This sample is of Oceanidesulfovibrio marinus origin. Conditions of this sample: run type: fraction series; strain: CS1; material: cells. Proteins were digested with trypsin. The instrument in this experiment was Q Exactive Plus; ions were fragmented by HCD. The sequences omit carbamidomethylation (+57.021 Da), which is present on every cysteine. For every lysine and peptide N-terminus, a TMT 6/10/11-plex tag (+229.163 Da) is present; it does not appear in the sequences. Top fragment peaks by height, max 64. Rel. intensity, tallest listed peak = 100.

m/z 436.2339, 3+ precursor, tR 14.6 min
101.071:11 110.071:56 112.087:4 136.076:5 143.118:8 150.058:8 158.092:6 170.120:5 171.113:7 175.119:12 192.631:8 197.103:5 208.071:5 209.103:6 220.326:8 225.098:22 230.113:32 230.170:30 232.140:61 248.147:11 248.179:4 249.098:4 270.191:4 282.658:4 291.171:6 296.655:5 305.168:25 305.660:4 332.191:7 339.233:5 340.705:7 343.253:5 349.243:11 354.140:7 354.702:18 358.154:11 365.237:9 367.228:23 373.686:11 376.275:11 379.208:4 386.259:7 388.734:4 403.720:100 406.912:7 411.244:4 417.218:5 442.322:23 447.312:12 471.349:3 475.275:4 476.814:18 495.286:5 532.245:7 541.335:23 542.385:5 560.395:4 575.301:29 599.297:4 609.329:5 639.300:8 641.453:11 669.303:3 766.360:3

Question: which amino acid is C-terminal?
It is methionine (M).

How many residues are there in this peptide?
9 residues in total.

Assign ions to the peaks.
  150.058 y1
  358.154 y3
  599.297 y5
  367.228 b1
  495.286 b2
  248.147 b2(2+)
  609.329 b3
  305.168 b3(2+)
  354.702 b4(2+)
  411.244 b5(2+)
  475.275 b6(2+)
  296.655 b3-NH3(2+)
  339.233 a1
  379.208 internal-LQH
  101.071 imm Q
  110.071 imm H
  230.170 tag ion

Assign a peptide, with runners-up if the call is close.
HQNVLQHAM
How sure: 98%

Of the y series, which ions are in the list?
y1, y3 and y5.